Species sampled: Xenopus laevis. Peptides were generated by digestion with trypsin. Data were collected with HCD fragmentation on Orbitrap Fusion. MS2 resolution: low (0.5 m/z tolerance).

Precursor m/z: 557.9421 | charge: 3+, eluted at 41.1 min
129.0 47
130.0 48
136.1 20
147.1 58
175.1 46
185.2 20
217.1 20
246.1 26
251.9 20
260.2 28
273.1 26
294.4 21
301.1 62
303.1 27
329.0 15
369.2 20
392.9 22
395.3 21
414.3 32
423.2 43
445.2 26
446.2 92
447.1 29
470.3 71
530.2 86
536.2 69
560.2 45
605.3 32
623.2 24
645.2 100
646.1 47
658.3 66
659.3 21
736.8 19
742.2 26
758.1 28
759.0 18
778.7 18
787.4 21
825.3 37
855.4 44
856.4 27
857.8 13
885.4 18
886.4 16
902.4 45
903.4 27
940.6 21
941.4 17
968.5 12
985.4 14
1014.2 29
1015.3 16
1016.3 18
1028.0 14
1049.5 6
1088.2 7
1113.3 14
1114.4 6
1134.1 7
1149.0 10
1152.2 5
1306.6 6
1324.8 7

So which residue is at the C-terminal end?
Arginine, R.

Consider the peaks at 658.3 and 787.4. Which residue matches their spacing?
The residue matching the gap of 129.1 is glutamate (E), residue mass 129.0.

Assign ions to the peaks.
{"y1": 175.1, "y2": 246.1, "y4": 446.2, "y6": 658.3, "y7": 787.4, "y8": 902.4, "y9": 1049.5, "b2": 251.9, "b4": 423.2, "b5": 536.2, "b6": 623.2, "b9": 1014.2, "b10": 1113.3, "b8 or y8-NH3": 885.4, "y4 M+1": 447.1, "y6 M+1": 659.3, "y8 M+1": 903.4, "b9 M+1": 1015.3, "b10 M+1": 1114.4}

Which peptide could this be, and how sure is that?
HNGNISM[Oxidation]DEVISIAR
Reliability: very strong

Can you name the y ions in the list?
y1, y2, y4, y6, y7, y8 and y9.

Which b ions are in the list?
b2, b4, b5, b6, b9 and b10.

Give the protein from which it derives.
Large ribosomal subunit protein uL11 (XELAEV_18038198mg, A0A974H791), residues 99 to 113; number of other genes with the same peptide: 1.